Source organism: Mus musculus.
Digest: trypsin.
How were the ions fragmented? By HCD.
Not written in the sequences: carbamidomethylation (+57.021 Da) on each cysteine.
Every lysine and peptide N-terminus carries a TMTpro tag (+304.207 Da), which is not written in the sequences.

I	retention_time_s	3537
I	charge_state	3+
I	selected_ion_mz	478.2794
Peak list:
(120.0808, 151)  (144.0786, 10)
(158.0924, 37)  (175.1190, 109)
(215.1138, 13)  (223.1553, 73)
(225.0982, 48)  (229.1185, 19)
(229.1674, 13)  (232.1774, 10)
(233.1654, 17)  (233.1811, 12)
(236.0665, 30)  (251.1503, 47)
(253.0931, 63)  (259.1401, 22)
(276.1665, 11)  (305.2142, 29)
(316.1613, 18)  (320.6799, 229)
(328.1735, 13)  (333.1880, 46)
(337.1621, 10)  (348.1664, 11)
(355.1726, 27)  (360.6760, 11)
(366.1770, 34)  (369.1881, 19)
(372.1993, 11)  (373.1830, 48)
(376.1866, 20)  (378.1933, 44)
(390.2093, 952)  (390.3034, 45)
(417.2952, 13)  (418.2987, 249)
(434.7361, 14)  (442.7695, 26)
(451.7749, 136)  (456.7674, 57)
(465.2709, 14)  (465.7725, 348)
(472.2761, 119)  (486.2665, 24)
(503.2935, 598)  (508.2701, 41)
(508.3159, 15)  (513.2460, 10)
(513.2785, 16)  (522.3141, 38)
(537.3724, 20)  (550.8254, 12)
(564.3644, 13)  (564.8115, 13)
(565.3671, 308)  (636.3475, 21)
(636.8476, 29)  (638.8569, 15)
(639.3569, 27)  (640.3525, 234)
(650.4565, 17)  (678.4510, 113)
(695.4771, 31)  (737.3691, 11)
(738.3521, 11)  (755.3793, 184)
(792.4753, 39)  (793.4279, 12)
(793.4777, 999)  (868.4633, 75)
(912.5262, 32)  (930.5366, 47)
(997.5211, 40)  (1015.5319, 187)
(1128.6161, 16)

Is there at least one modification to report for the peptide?
No reportable modification.

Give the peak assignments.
[(175.1190, "y1 +R"), (276.1665, "y2 +T"), (333.1880, "y3 +G"), (390.2093, "y4 +G"), (503.2935, "y5 +I"), (640.3525, "y6 +H"), (320.6799, "y6^2+"), (755.3793, "y7 +D"), (378.1933, "y7^2+"), (868.4633, "y8 +L"), (434.7361, "y8^2+"), (1015.5319, "y9 +F"), (508.2701, "y9^2+"), (418.2987, "b1 +I"), (565.3671, "b2 +F"), (678.4510, "b3 +L"), (793.4777, "b4 +D"), (930.5366, "b5 +H"), (465.7725, "b5^2+"), (522.3141, "b6^2+ +I"), (550.8254, "b7^2+ +G"), (158.0924, "y1-NH3"), (259.1401, "y2-NH3"), (316.1613, "y3-NH3"), (372.1993, "y4-H2O"), (373.1830, "y4-NH3"), (486.2665, "y5-NH3"), (737.3691, "y7-H2O"), (738.3521, "y7-NH3"), (369.1881, "y7-H2O^2+"), (997.5211, "y9-H2O"), (912.5262, "b5-H2O"), (456.7674, "b5-H2O^2+"), (390.3034, "a1"), (537.3724, "a2"), (650.4565, "a3"), (472.2761, "p-H2O^3+"), (223.1553, "internal-HI-CO"), (225.0982, "internal-DH-CO"), (229.1185, "internal-LD"), (251.1503, "internal-HI"), (253.0931, "internal-DH"), (366.1770, "internal-LDH"), (376.1866, "internal-FLD"), (513.2460, "internal-FLDH"), (120.0808, "Imm-F"), (305.2142, "cleaved tag")]

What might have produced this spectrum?
IFLDHIGGTR - high